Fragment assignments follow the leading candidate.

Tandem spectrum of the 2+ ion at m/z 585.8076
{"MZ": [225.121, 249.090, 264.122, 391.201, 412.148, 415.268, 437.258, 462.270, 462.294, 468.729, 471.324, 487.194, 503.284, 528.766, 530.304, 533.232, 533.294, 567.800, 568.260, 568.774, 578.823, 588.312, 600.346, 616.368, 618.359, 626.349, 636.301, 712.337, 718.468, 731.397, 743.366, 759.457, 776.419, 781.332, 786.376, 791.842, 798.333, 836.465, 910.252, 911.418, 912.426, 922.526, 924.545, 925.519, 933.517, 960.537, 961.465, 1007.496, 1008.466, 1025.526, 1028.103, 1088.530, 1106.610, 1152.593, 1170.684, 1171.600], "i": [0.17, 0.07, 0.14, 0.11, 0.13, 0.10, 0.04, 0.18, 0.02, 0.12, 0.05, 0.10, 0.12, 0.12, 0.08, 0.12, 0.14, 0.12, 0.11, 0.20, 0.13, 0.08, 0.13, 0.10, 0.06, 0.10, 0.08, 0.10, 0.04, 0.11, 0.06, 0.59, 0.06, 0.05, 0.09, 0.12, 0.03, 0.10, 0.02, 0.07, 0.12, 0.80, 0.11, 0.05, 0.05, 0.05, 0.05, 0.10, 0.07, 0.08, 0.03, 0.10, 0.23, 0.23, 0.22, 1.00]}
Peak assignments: 759.457 (y6), 922.526 (y7 +Y), 249.090 (b2 +TM(ox)), 412.148 (b3 +Y), 798.333 (b6 +GK(hib)D), 911.418 (b7 +L)
ID: TM(ox)YGK(hib)DLIK (prob. 85%)
PTMs: oxidation on M2 and hydroxyisobutyrylation on K5
Elemental formula: C52H87N11O17S
Mass error: +0.4 ppm
Bonds covered: 4 of 8
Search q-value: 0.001
Species: Mus musculus
Precursor neutral mass: 1169.601 Da
Residues the ladder does not order: T1-M2, G4-D6, I8-K9

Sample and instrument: Origin (species): Mus musculus. Sample details: material: kidney. Enzymatic digestion was performed using trypsin. Spectra were acquired on timsTOF Pro. These are deconvoluted peaks, so an ion of higher charge, the precursor included, can appear at its 1+ m/z.